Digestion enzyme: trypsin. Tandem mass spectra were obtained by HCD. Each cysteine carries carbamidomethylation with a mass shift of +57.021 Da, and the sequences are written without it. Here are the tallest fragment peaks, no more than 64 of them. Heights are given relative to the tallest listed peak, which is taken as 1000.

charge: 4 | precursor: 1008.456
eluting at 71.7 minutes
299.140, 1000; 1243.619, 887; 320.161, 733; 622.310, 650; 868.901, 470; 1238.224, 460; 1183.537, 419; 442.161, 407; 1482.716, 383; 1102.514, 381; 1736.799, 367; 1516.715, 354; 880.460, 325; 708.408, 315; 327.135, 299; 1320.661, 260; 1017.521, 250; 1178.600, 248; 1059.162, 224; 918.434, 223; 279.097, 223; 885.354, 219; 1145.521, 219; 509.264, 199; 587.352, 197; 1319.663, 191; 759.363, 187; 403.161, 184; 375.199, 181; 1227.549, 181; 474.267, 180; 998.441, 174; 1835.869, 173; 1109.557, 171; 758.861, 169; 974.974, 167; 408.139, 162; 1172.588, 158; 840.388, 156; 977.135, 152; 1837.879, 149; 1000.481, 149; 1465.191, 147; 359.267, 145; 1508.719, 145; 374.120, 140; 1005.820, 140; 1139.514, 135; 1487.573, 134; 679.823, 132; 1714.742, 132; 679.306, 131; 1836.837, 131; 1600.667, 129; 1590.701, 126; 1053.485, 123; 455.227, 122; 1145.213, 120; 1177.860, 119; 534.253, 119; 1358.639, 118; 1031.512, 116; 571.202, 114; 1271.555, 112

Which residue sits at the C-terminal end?
Residue: lysine (K).

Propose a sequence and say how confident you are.
GVYYDEECSSEELDHGVLLVGYGTDPEHGDYWIVK (confidence 99%)

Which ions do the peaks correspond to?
{"299.140": "internal YY-CO", "1243.619": "y10", "320.161": "b3", "622.310": "y10++", "868.901": "y15++", "1183.537": "y31+++", "442.161": "internal YYD", "1736.799": "y15", "1516.715": "y13", "880.460": "y7", "708.408": "y5", "327.135": "internal YY", "1017.521": "y8", "1059.162": "y28+++", "918.434": "y16++", "279.097": "internal YD", "509.264": "y8++", "759.363": "y13++ iso1", "1835.869": "y16", "1109.557": "y20++", "758.861": "y13++", "974.974": "y17++", "408.139": "internal YDE", "840.388": "y14++", "1000.481": "y8-NH3", "359.267": "y3", "374.120": "internal DEE", "1005.820": "y27+++", "679.823": "y11++", "1358.639": "y11", "1031.512": "y18++", "571.202": "internal YYDE"}

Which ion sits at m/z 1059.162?
At m/z 1059.162 the ion is y28+++, which denotes the last 28 residues (CSSEELDHGVLLVGYGTDPEHGDYWIVK), charge 3+.

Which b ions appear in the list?
b3.

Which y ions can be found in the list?
y3, y5, y7, y8, y10, y11, y13, y14, y15, y16, y17, y18, y20, y27, y28 and y31.

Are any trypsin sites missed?
None were missed.